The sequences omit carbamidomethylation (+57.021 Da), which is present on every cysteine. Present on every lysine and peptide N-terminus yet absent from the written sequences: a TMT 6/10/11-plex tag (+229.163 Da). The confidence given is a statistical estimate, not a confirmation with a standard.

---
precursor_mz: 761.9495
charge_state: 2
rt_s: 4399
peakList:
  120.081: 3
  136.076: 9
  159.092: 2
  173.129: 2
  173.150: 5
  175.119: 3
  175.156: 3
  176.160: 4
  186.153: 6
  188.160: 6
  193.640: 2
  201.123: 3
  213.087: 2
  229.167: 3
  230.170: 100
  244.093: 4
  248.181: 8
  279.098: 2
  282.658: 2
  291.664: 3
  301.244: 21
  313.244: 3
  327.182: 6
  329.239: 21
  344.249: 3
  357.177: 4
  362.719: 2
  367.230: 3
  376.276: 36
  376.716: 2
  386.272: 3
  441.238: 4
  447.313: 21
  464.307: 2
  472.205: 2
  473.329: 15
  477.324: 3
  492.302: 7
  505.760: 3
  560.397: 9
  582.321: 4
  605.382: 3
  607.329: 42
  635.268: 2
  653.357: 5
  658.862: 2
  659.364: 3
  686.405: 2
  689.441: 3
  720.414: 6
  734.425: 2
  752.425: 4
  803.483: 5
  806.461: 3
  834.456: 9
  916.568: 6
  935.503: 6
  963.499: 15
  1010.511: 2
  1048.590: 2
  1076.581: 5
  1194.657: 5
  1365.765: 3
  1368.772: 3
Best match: VYDLNEIAK (prob. 0.99)
PTMs: only the fixed ones
Formula: C64[13C]8H117N13[15N]2O20
Bonds covered: 8 of 8
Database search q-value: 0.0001
Precursor neutral mass: 1521.884 Da
Labelled peaks: {"whole tag": 230.170, "b3": 607.329, "y1": 376.276, "y2": 447.313, "a1": 301.244, "b1": 329.239, "b6": 963.499, "y3": 560.397, "b5": 834.456, "imm Y": 136.076, "b2": 492.302, "b4": 720.414, "a6": 935.503, "y6": 916.568, "y8": 1194.657, "b7": 1076.581, "y5": 803.483, "int. NE": 244.093, "int. LNE": 357.177, "y4": 689.441, "a5": 806.461, "int. YD": 279.098, "int. DLNE": 472.205, "a2": 464.307, "a7": 1048.590}

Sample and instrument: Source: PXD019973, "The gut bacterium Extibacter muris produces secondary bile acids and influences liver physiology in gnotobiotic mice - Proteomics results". The sample is from Mus musculus. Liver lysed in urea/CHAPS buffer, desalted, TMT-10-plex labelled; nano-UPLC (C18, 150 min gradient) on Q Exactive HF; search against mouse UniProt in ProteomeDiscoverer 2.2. Recorded for this sample: material: liver. Proteins were proteolysed with trypsin. The peptides were measured on Q Exactive HF.